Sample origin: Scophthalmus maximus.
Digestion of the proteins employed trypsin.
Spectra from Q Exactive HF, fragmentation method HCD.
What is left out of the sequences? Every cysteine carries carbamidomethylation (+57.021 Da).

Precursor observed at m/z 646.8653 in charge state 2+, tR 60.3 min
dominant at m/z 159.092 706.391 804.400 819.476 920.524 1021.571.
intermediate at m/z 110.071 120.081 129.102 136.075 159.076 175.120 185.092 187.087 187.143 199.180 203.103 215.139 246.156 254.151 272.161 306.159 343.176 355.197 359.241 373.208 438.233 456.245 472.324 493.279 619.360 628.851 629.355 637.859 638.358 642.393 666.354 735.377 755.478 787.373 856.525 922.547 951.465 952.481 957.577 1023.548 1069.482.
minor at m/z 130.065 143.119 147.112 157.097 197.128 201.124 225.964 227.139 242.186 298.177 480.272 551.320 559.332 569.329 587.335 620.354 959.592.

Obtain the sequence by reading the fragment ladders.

Precursor record: m/z 646.8653 | charge 2+ | neutral mass 1291.716 Da.

Here is the y series, read from the C-terminus and starting from water plus a proton (19.018):
y1 175.120: +156.102 = R
y2 246.156: +71.036 = A
y3 359.241: +113.085 = L/I
y4 472.324: +113.083 = L/I
y5 619.360: +147.036 = M(+15.99)
y6 706.391: +87.031 = S
y7 819.476: +113.085 = L/I
y8 920.524: +101.048 = T
y9 1021.571: +101.047 = T
The last y ion falls 271.15 short of MH+, which corresponds to a gap of unknown composition

b series, N-terminal residue first, counted from a proton (1.007):
b2 159.076: +158.069 = a gap consistent with A + S, or G + T
b3 272.161: +113.085 = L/I
b4 373.208: +101.047 = T
b6 587.335: +214.127 = a gap consistent with L/I + T

Reading, N- to C-terminus: [158.069]LTTLSM(ox)LLAR (unresolved stretches are given as masses). L stands for leucine or isoleucine, which have the same mass.

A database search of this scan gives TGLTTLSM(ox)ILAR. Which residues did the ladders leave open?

158.069: TG, 158.069 by calculation
Total: 1291.717 Da calculated, 1291.716 Da from the precursor.

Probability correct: 0.99
Identified fragments: 175.120: y1 | 246.156: y2 | 359.241: y3 | 472.324: y4 | 619.360: y5 | 706.391: y6 | 819.476: y7 | 920.524: y8 | 1021.571: y9 | 159.076: b2 | 272.161: b3 | 373.208: b4 | 587.335: b6 | 642.393: y6-CH4SO | 755.478: y7-CH4SO | 856.525: y8-CH4SO | 957.577: y9-CH4SO | 254.151: b3-H2O | 355.197: b4-H2O | 456.245: b5-H2O | 569.329: b6-H2O | 637.859: precursor-H2O++ | 638.358: precursor-NH3++ | 185.092: int(TT-H2O) | 187.143: int(LT-CO) | 197.128: int(LT-H2O) | 201.124: int(LS) | 203.103: int(TT) | 215.139: int(LT)